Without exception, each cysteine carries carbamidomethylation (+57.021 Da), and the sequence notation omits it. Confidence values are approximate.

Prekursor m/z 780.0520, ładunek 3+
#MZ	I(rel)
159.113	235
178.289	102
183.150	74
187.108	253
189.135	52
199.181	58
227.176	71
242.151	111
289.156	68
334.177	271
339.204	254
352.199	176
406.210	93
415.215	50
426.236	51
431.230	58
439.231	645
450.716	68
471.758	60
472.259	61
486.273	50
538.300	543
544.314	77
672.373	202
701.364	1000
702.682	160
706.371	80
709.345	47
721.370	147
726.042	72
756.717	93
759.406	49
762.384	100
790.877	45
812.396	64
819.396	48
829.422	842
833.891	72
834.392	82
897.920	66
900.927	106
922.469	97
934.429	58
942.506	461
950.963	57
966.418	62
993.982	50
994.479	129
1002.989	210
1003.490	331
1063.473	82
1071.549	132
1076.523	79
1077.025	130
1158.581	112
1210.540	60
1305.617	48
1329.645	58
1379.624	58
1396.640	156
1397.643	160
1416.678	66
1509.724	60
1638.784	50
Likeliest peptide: SVFPIQSYSGNSELQYVSYR(me), 90%
Modified residues: methylation on R20; Elemental formula: C106H156N26O34; Theoretical neutral mass: 2337.1277 Da; Share of listed intensity explained: 81%; Bond coverage: 17 of 19; From protein: DNA-directed RNA polymerase subunit beta (rpoB, P0A8V4); Protein positions: 55-74; Neutral mass: 2337.134 Da
What each peak is: 701.364 = y5 | 829.422 = y6 | 439.231 = y3 | 538.300 = y4 | 942.506 = y7 | 1003.490 = y17 2+ isotope | 334.177 = b3 | 339.204 = int PIQ | 187.108 = b2 | 159.113 = a2 | 1002.989 = y17 2+ | 672.373 = b6 | 352.199 = y2 | 1397.643 = b13 isotope | 1396.640 = b13 | 1071.549 = y8 | 1077.025 = y18 2+ isotope | 994.479 = y17-NH3 2+ | 1158.581 = y9 | 242.151 = int IQ | 922.469 = b8 | 406.210 = y6-H2O 2+ | 834.392 = y14 2+ isotope | 1076.523 = y18 2+ | 544.314 = b5 | 833.891 = y14 2+ | 1416.678 = y12 | 897.920 = y15 2+ | 812.396 = y6-NH3 | 472.259 = y7 2+ isotope | 471.758 = y7 2+ | 1509.724 = b14 | 431.230 = b4 | 1329.645 = y11 | 1379.624 = b13-NH3 | 189.135 = y1 | 426.236 = int PIQS | 993.982 = y17-H2O 2+ | 415.215 = y6 2+ | 486.273 = int FPIQ | 759.406 = b7

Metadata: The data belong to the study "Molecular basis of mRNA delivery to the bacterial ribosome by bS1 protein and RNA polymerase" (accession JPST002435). Taxon: Escherichia coli. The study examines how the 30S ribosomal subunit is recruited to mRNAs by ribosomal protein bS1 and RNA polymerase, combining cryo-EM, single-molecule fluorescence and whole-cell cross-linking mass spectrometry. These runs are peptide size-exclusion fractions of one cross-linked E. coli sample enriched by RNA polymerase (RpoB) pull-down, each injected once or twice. Conditions of this sample: fraction: peptide SEC fraction 9. Enzymatic digestion was performed using trypsin. Mass spectrometer Orbitrap Fusion Lumos, fragmentation HCD.